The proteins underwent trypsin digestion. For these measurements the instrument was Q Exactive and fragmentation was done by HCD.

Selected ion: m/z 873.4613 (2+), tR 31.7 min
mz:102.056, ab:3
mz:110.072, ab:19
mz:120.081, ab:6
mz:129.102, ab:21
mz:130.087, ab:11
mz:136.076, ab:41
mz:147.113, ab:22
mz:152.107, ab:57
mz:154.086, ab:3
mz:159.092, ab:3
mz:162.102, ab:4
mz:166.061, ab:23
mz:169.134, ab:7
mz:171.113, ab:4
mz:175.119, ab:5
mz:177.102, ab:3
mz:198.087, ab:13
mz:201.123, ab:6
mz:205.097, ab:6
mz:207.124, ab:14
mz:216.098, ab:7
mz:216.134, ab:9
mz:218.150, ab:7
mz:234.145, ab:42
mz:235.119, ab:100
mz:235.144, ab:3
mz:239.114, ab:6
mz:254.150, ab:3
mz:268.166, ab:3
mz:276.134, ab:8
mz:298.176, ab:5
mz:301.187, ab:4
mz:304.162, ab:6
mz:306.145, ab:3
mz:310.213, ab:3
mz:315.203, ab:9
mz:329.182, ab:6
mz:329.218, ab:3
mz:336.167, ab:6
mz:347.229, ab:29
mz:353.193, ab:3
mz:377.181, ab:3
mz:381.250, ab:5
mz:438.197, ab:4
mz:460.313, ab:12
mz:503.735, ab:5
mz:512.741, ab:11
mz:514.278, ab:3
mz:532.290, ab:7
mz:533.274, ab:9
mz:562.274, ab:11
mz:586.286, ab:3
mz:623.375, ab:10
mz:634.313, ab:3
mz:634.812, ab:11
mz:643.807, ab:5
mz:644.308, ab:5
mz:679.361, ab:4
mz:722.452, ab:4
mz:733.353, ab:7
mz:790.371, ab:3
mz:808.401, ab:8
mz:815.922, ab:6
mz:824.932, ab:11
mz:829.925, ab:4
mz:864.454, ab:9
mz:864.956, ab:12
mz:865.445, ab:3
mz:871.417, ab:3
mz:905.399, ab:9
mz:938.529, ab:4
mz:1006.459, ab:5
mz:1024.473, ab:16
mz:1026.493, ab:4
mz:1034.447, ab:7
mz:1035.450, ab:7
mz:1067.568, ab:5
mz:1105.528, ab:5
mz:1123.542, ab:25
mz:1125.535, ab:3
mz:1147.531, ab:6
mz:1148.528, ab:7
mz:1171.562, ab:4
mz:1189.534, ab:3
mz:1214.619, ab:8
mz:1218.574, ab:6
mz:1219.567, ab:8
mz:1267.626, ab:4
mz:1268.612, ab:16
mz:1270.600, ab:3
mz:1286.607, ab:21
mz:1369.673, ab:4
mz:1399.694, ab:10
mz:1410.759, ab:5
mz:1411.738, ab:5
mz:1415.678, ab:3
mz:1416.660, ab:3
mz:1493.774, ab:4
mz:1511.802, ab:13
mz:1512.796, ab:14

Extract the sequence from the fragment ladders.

The precursor ion at m/z 873.4613 carries charge 2+, so its neutral mass is 1744.908 Da.

y ladder (C-terminus first), start = water + proton (19.018):
y1 147.113: +128.095 = K
y2 234.145: +87.032 = S
y3 347.229: +113.084 = L/I
y4 460.313: +113.084 = L/I
y5 623.375: +163.062 = Y
y6 722.452: +99.077 = V
y8 938.529: +216.077 = maybe D + T, or E + S; order not shown
y9 1067.568: +129.039 = E
y10 1214.619: +147.051 = F
y ion 1410.759: +196.140 = maybe P + V; order not shown
y ion 1511.802: +101.043 = T
Mass difference, last y ion to MH+: 234.11 = maybe A + Y, or F + S, or H + P; order not shown

Beginning at a proton (1.007), read the b ions from the N-terminus:
b2 235.119: +234.112 = maybe A + Y, or F + S, or H + P; order not shown
b3 336.167: +101.048 = T
b ion 532.290: +196.123 = maybe P + V; order not shown
b ion 679.361: +147.071 = F
b ion 808.401: +129.040 = E
b ion 1024.473: +216.072 = maybe D + T, or E + S; order not shown
b ion 1123.542: +99.069 = V
b ion 1286.607: +163.065 = Y
b ion 1399.694: +113.087 = L/I
Last b ion to whole peptide (MH+, less water): 328.21 = an open gap

Putting the steps together: (234.112 Da)T(196.123 Da)FE(216.072 Da)VYLLSK. This is not a full sequence. Read L as L or I.

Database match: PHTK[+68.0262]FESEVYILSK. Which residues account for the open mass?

234.112 = PH (calculated 234.112)
196.123 = K[+68.0262] (calculated 196.121)
216.072 = SE (calculated 216.075)
The whole peptide comes to 1744.904 Da, against 1744.908 measured.

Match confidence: 90%
Peak identities:
  147.11 y1+
  234.15 y2+
  347.23 y3+
  460.31 y4+
  623.38 y5+
  722.45 y6+
  938.53 y8+
  1067.57 y9+
  1214.62 y10+
  1410.76 y11+
  1511.80 y12+
  824.93 y13++
  235.12 b2+
  336.17 b3+
  532.29 b4+
  679.36 b5+
  808.40 b6+
  1024.47 b8+
  512.74 b8++
  1123.54 b9+
  562.27 b9++
  1286.61 b10+
  643.81 b10++
  1399.69 b11+
  129.10 y1-H2O+
  130.09 y1-NH3+
  216.13 y2-H2O+
  329.22 y3-H2O+
  1493.77 y12-H2O+
  815.92 y13-H2O++
  514.28 b4-H2O+
  1006.46 b8-H2O+
  503.74 b8-H2O++
  1105.53 b9-H2O+
  207.12 a2+
  864.45 precursor-H2O++
  864.96 precursor-NH3++
  201.12 internal-LS
  239.11 internal-HT
  298.18 internal-TK[+68.0262]
  102.06 imm. E
  110.07 imm. H
  120.08 imm. F
  136.08 imm. Y
  644.31 b10++ 13C
  1512.80 y12+ 13C